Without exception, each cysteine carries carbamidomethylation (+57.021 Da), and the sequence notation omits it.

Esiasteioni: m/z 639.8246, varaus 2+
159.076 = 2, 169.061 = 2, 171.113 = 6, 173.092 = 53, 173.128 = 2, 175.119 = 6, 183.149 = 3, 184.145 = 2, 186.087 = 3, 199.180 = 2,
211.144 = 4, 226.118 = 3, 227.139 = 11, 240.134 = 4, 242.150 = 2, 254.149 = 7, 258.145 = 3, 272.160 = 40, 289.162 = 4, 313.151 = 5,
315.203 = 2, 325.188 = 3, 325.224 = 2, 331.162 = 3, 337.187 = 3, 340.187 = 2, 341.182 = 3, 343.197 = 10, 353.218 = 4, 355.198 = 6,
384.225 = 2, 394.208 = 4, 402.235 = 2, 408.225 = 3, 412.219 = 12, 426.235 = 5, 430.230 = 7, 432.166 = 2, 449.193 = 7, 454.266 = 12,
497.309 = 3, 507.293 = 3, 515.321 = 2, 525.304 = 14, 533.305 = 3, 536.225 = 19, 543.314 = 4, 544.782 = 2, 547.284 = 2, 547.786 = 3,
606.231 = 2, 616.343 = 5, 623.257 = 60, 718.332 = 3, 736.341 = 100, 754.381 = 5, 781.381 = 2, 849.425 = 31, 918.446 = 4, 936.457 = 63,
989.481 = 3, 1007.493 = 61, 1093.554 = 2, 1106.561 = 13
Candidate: TAVASIISSCGGR (almost certain)
Calculated monoisotopic mass: 1277.6398 Da
Precursor mass error: -4.0 ppm
Intensity explained: 83%
Bond coverage: 10 of 12
Interpreted peaks: 736.341 -> y7 | 936.457 -> y9 | 1007.493 -> y10 | 623.257 -> y6 | 173.092 -> b2 | 272.160 -> b3 | 849.425 -> y8 | 536.225 -> y5 | 525.304 -> b6-H2O | 1106.561 -> y11 | 412.219 -> b5-H2O | 343.197 -> b4 | 254.149 -> b3-H2O | 430.230 -> b5 | 449.193 -> y4 | 171.113 -> AV internal | 175.119 -> y1 | 289.162 -> y3 | 240.134 -> VAS-H2O internal | 543.314 -> b6 | 918.446 -> y9-H2O | 989.481 -> y10-H2O | 325.188 -> b4-H2O | 258.145 -> VAS internal | 718.332 -> y7-H2O | 242.150 -> AVA internal | 515.321 -> a6 | 402.235 -> a5 | 315.203 -> a4 | 159.076 -> AS internal | 606.231 -> y6-NH3 | 432.166 -> y4-NH3 | 544.782 -> y11-H2O++

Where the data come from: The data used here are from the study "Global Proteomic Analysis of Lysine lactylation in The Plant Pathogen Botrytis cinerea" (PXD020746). Proteome-wide survey of lysine lactylation in the necrotrophic plant pathogen Botrytis cinerea. Mycelial proteins from a pooled set of cultures were digested, lactylated peptides were enriched with a pan anti-lactyllysine antibody and identified by LC-MS/MS; there is no comparison between conditions. Recorded for this sample: organism: Botrytis cinerea; strain: B05.10; material: mycelium; genotype: wild type; medium: YEPD; extract: anti-lactyllysine enriched tryptic peptides. Proteins were cut into peptides with trypsin. Mass spectrometer Q Exactive HF, fragmentation HCD.